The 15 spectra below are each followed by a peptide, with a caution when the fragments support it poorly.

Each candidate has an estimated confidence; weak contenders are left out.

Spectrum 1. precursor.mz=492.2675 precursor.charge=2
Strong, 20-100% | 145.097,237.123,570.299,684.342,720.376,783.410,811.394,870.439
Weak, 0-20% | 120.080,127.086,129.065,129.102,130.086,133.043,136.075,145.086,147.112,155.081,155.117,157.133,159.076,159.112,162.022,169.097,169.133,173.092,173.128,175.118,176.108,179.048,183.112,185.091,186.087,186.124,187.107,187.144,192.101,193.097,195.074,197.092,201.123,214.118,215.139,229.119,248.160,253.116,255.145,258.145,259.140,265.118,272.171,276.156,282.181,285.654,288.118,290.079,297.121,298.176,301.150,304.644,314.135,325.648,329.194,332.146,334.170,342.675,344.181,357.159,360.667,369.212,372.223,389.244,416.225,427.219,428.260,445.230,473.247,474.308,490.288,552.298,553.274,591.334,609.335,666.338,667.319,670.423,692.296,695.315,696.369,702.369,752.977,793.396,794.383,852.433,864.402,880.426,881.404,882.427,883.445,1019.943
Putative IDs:
1. LSVNPGSGPR (0.99)
Matched intensity: 48%
Bonds covered: 9 of 9
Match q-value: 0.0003
Order not shown by the fragments: none
Assigned peaks: int(PG-CO) (127.086); int(PG) (155.081); int(SV-CO) (159.112); int(SV-H2O) (169.097); a2 (173.128); y1 (175.118); b2-H2O (183.112); int(VN-CO) (186.124); int(SV) (187.107); b2 (201.123); int(VN) (214.118); y2-NH3 (255.145); y2 (272.171); b3-H2O (282.181); y6^2+ (285.654); int(SVN) (301.150); y3 (329.194); y7^2+ (342.675); y4 (416.225); y5 (473.247); y6-NH3 (553.274); y6 (570.299); y7-H2O (666.338); y7-NH3 (667.319); y7 (684.342); y8 (783.410); y9-H2O (852.433); y9 (870.439)

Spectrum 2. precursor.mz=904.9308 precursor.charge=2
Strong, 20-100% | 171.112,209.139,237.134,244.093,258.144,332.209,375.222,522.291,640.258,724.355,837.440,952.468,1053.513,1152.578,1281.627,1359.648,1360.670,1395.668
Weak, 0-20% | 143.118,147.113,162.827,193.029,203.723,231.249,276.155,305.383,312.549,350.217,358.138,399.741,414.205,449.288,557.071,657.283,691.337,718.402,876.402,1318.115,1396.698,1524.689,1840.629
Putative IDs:
1. VANENEVTDISDFVEK (0.99)
Matched intensity: 61%
Bonds covered: 13 of 15
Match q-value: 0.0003
Order not shown by the fragments: V1-A2, S11-D12
Assigned peaks: a2 (143.118); y1 (147.113); b2 (171.112); int(NE) (244.093); y2-H2O (258.144); y2 (276.155); int(NEN) (358.138); y3 (375.222); b4 (414.205); y4 (522.291); b6-NH3 (640.258); b6 (657.283); y6 (724.355); y7 (837.440); y8 (952.468); y9 (1053.513); y10 (1152.578); y11 (1281.627); y12 (1395.668); y13 (1524.689)

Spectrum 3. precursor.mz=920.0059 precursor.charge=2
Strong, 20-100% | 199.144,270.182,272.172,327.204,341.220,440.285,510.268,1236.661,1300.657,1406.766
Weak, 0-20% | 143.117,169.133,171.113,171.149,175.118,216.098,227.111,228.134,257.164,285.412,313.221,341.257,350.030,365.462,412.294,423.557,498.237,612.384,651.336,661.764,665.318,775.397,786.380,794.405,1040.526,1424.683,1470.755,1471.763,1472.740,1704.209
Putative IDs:
1. VVAVGLPVETM[Oxidation]DLNIPR (0.90)
Matched intensity: 59%
Bonds covered: 7 of 16
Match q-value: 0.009
Order not shown by the fragments: G5-L6, P7-D12, L13-I15
Assigned peaks: a2 (171.149); y1 (175.118); b2 (199.144); int(AVG) (228.134); b3 (270.182); y2 (272.172); int(VAVG) (327.204); int(LNI) (341.220); y5 (612.384); y11-CH4SO (1236.661); y11 (1300.657); y13-CH4SO (1406.766); y13 (1470.755); y13 isotope (1471.763)

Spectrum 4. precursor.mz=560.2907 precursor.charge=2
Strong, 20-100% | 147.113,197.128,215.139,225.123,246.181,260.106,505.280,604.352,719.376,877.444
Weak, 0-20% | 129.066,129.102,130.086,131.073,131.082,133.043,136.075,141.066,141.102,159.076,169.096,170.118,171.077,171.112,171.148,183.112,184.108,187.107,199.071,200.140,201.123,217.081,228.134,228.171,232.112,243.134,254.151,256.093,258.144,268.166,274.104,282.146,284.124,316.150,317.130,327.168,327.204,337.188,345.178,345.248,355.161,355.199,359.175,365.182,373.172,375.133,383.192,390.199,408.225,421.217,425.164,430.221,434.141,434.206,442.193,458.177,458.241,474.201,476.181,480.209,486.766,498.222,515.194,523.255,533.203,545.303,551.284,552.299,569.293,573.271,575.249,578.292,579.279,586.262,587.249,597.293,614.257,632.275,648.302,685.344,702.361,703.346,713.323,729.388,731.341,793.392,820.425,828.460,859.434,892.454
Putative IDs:
1. ELGTDVC[Carbamidomethyl]VVK (0.99)
Matched intensity: 71%
Bonds covered: 8 of 9
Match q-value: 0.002
Order not shown by the fragments: E1-L2
Assigned peaks: y1-H2O (129.102); y1-NH3 (130.086); int(GT-CO) (131.082); imm C(cam) (133.043); int(GT-H2O) (141.066); y1 (147.113); int(GT) (159.076); int(LG) (171.112); int(TD-H2O) (199.071); a2 (215.139); int(TD) (217.081); b2-H2O (225.123); y2-H2O (228.171); int(VC[Carbamidomethyl]-CO) (232.112); b2 (243.134); y2 (246.181); int(GTD-H2O) (256.093); int(VC[Carbamidomethyl]) (260.106); int(GTD) (274.104); b3-H2O (282.146); int(TDV) (316.150); y3 (345.248); int(VC[Carbamidomethyl]V) (359.175); int(GTDV) (373.172); int(DVC[Carbamidomethyl]) (375.133); b4-H2O (383.192); y8-H2O^2+ (430.221); int(VC[Carbamidomethyl]VV) (458.241); int(DVC[Carbamidomethyl]V) (474.201); int(TDVC[Carbamidomethyl]) (476.181); y9-H2O^2+ (486.766); b5-H2O (498.222); y4 (505.280); precursor-H2O^2+ (551.284); b6-H2O (597.293); y5 (604.352); y6 (719.376); y7 (820.425); y8-H2O (859.434); y8 (877.444)

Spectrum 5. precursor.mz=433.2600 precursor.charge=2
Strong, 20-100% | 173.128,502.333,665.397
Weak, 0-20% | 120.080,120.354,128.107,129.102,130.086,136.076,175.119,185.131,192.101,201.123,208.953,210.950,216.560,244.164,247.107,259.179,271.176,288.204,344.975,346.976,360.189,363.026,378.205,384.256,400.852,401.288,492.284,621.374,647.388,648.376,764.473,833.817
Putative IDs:
1. TVYTILR (0.99)
Matched intensity: 82%
Bonds covered: 6 of 6
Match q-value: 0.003
Order not shown by the fragments: none
Assigned peaks: imm Y (136.076); a2 (173.128); y1 (175.119); b2 (201.123); y2-NH3 (271.176); y2 (288.204); int(YTI-H2O) (360.189); int(YTI) (378.205); y3-NH3 (384.256); y3 (401.288); y4 (502.333); y5-H2O (647.388); y5-NH3 (648.376); y5 (665.397); y6 (764.473)

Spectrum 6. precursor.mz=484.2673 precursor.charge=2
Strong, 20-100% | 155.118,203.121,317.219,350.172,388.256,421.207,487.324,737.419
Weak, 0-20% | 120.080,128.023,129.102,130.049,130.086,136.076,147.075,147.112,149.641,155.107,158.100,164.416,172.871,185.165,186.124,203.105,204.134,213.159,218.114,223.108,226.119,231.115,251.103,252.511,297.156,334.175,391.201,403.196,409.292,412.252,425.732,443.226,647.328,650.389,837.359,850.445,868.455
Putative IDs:
1. VMSYVAIGK (0.99)
Matched intensity: 58%
Bonds covered: 8 of 8
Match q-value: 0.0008
Order not shown by the fragments: none
Assigned peaks: y1-H2O (129.102); y1-NH3 (130.086); imm Y (136.076); y1 (147.112); y2-H2O (186.124); a2 (203.121); y2 (204.134); int(SY-CO) (223.108); b2 (231.115); int(SY) (251.103); y3 (317.219); int(YVA) (334.175); int(SYV) (350.172); y4 (388.256); int(SYVA) (421.207); y8-H2O^2+ (425.732); y5 (487.324); y6 (650.389); y7 (737.419); y8-H2O (850.445); y8 (868.455)

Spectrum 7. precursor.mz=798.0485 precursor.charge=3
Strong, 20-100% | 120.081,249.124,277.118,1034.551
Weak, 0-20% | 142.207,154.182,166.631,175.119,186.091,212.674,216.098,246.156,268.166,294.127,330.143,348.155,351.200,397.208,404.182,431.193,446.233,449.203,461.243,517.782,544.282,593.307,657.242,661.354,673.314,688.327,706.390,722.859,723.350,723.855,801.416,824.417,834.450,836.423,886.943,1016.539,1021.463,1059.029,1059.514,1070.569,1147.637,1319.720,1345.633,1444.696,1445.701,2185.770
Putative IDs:
1. FEGGTQTNIVC[Carbamidomethyl]DHVQIFAEAR (0.99)
Matched intensity: 52%
Bonds covered: 12 of 20
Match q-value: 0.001
Order not shown by the fragments: F1-E2, G3-Q6, N8-I9, C11-D12, H13-V14, A18-E19
Assigned peaks: imm F (120.081); y1 (175.119); int(TN) (216.098); y2 (246.156); a2 (249.124); b2 (277.118); int(FAE-H2O) (330.143); int(FAE) (348.155); y4 (446.233); int(IFAE) (461.243); y5 (593.307); y11^2+ (673.314); y6 (706.390); y12^2+ (722.859); y7 (834.450); y14^2+ (836.423); y15^2+ (886.943); y9 (1070.569); y11 (1345.633); y12 (1444.696); y12 isotope (1445.701)

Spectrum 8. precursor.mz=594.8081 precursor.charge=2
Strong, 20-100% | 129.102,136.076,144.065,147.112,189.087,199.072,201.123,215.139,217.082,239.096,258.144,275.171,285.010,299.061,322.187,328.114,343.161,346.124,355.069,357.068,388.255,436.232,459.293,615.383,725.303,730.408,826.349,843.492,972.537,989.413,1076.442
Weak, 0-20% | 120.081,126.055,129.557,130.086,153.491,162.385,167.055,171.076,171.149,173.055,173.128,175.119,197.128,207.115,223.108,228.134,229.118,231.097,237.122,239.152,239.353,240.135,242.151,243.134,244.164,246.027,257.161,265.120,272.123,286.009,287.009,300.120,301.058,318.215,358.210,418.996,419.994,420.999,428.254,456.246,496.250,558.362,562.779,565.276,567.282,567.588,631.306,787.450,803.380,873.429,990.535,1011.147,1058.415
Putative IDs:
1. DTEIDGVAIQK (0.99)
Matched intensity: 42%
Bonds covered: 9 of 10
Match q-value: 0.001
Order not shown by the fragments: D1-T2
Assigned peaks: y1-H2O (129.102); y1-NH3 (130.086); y1 (147.112); a2 (189.087); b2-H2O (199.072); b2 (217.082); int(GVA) (228.134); y2-H2O (257.161); y2-NH3 (258.144); int(DGV) (272.123); y2 (275.171); b3-H2O (328.114); int(DGVA) (343.161); b3 (346.124); y3 (388.255); y4 (459.293); y5 (558.362); y6 (615.383); y7 (730.408); y8 (843.492); y9 (972.537)

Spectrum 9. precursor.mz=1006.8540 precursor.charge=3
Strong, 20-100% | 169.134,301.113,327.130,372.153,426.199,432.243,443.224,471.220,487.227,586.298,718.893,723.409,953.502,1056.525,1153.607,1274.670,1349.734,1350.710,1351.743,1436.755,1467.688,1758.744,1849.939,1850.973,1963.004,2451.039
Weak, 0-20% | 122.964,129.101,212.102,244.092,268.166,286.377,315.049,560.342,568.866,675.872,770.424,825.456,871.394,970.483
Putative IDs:
1. VGDQAPNFQVLANDLSPVSLETYKGEVK (0.90)
Matched intensity: 62%
Bonds covered: 10 of 27
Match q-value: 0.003
Order not shown by the fragments: V1-A5, P6-V10, A12-L15, P17-V18, S19-L20, E21-T22, G25-K28
Assigned peaks: a2 (129.101); int(PN) (212.102); int(DQ) (244.092); int(GDQ) (301.113); int(GDQA) (372.153); y4 (432.243); a5 (443.224); b5 (471.220); int(PNFQ) (487.227); y5 (560.342); int(PNFQV) (586.298); y13^2+ (718.893); y6 (723.409); y8 (953.502); b10 (1056.525); y10 (1153.607); y23^2+ (1274.670); y12 (1349.734); y13 (1436.755); y17 (1849.939); y18 (1963.004)

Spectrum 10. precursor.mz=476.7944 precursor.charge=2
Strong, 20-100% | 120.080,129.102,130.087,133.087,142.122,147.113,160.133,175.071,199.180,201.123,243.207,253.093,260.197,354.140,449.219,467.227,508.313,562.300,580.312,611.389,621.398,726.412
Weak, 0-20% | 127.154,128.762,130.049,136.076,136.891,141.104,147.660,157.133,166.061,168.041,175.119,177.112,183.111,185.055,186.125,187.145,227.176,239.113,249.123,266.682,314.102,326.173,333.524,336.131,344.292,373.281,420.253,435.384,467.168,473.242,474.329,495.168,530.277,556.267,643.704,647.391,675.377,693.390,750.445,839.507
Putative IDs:
1. LIDHTILK (0.99)
Matched intensity: 45%
Bonds covered: 7 of 7
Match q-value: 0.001
Order not shown by the fragments: none
Assigned peaks: y1-H2O (129.102); y1-NH3 (130.087); y1 (147.113); a2 (199.180); b2 (227.176); y2 (260.197); int(DHT-H2O) (336.131); int(DHT) (354.140); y3 (373.281); y7^2+ (420.253); int(IDHT) (467.227); y4 (474.329); b5-H2O (562.300); b5 (580.312); y5 (611.389); b6-H2O (675.377); b6 (693.390); y6 (726.412)

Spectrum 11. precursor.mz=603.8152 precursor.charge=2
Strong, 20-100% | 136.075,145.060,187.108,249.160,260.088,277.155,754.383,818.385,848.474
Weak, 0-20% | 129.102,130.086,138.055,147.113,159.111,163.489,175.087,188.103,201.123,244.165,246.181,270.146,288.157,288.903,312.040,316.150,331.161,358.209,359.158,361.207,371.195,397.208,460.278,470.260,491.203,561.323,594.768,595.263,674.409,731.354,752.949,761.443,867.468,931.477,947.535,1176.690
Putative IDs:
1. SGDVSSITVDVK (0.99)
Matched intensity: 58%
Bonds covered: 10 of 11
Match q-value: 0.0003
Order not shown by the fragments: S1-G2
Assigned peaks: y1-H2O (129.102); y1-NH3 (130.086); b2 (145.060); y1 (147.113); int(VS-CO) (159.111); int(VS) (187.108); int(SI) (201.123); y2 (246.181); b3 (260.088); int(SSI-H2O) (270.146); int(SSI) (288.157); int(TVD) (316.150); a4 (331.161); b4 (359.158); y3 (361.207); y4 (460.278); y5 (561.323); y6 (674.409); y7 (761.443); y8 (848.474); y9 (947.535)

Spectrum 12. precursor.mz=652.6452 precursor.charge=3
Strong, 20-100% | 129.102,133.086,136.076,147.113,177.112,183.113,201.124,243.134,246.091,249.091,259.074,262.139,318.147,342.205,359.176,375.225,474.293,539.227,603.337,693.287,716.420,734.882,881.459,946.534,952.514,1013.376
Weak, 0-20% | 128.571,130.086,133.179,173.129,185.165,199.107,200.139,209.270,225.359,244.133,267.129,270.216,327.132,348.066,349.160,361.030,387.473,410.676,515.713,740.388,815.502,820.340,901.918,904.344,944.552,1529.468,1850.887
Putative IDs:
1. M[Oxidation]ENPHMQEQVLEVLDK (0.80)
2. MENPHM[Oxidation]QEQVLEVLDK (0.15)
The doubt is over which residue is modified.
Assigned peaks under the best match: y1-H2O (129.102); y1-NH3 (130.086); y1 (147.113); y2-H2O (244.133); a2 (249.091); b2-H2O (259.074); y2 (262.139); b3-CH4SO (327.132); int(VLE) (342.205); int(NPH) (349.160); y3 (375.225); y4 (474.293); y5 (603.337); y6 (716.420); y12^2+ (734.882); b7-CH4SO (820.340); b8 (1013.376)

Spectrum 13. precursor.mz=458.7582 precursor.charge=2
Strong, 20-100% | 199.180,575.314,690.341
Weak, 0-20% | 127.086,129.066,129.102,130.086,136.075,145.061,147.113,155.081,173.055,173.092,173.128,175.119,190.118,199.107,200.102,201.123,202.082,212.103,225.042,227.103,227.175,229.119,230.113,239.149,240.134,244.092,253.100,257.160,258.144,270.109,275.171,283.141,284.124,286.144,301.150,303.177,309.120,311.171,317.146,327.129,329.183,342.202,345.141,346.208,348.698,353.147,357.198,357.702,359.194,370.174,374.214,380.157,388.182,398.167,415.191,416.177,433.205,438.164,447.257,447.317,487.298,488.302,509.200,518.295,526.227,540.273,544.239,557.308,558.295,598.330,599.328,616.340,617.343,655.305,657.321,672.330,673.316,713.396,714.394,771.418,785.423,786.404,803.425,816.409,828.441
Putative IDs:
1. LIDGATAQK (0.99)
Matched intensity: 69%
Bonds covered: 8 of 8
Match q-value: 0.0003
Order not shown by the fragments: none
Assigned peaks: int(GA) (129.066); y1-H2O (129.102); y1-NH3 (130.086); int(DG-CO) (145.061); y1 (147.113); int(AT-H2O) (155.081); int(DG) (173.055); int(AT) (173.092); a2 (199.180); int(AQ) (200.102); int(ID-CO) (201.123); int(GAT-H2O) (212.103); b2 (227.175); int(ID) (229.119); int(GAT) (230.113); int(DGA) (244.092); y2-H2O (257.160); y2-NH3 (258.144); y2 (275.171); int(TAQ-H2O) (283.141); int(TAQ) (301.150); y3-NH3 (329.183); b3 (342.202); int(DGAT) (345.141); y3 (346.208); y4 (447.257); y5 (518.295); y6-H2O (557.308); y6 (575.314); y7-H2O (672.330); y7-NH3 (673.316); y7 (690.341); y8-NH3 (786.404); y8 (803.425)

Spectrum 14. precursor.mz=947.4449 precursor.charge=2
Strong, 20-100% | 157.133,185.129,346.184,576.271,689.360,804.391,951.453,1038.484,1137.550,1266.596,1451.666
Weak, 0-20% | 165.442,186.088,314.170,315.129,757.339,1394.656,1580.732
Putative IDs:
1. ALEEGQEVSFDITEGNR (0.99)
Matched intensity: 98%
Bonds covered: 12 of 16
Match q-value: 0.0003
Order not shown by the fragments: A1-L2, T13-E14, G15-R17
Assigned peaks: a2 (157.133); b2 (185.129); int(GQ) (186.088); b3 (314.170); int(EGQ) (315.129); y3 (346.184); y5 (576.271); y6 (689.360); b7 (757.339); y7 (804.391); y8 (951.453); y9 (1038.484); y10 (1137.550); y11 (1266.596); y12 (1394.656); y13 (1451.666); y14 (1580.732)

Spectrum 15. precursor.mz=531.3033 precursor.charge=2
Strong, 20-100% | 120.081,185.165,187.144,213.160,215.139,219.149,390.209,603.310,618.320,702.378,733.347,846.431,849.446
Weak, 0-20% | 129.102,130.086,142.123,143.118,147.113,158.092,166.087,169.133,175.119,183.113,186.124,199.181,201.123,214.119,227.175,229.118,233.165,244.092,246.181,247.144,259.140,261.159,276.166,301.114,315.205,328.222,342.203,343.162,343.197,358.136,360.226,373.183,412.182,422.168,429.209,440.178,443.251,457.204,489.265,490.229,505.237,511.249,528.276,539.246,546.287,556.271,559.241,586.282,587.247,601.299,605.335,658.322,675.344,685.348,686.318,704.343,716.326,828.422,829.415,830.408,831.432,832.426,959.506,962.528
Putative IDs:
1. VLFVGGENVK (0.99)
Matched intensity: 48%
Bonds covered: 9 of 9
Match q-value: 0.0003
Order not shown by the fragments: none
Assigned peaks: imm F (120.081); y1-H2O (129.102); y1-NH3 (130.086); y1 (147.113); a2 (185.165); int(NV-CO) (186.124); b2 (213.160); int(NV) (214.119); int(FV-CO) (219.149); int(LF-CO) (233.165); int(EN) (244.092); y2 (246.181); int(FV) (247.144); int(LF) (261.159); int(GEN) (301.114); int(ENV) (343.162); y3-NH3 (343.197); int(GGEN) (358.136); b3 (360.226); y4 (489.265); y5-H2O (528.276); y5 (546.287); y6-NH3 (586.282); y6 (603.310); y7-NH3 (685.348); b7 (702.378); y8-H2O (831.432); y8-NH3 (832.426); y8 (849.446); y9 (962.528)

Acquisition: For digestion, trypsin was used. How were the spectra acquired? On Q Exactive HF, using HCD.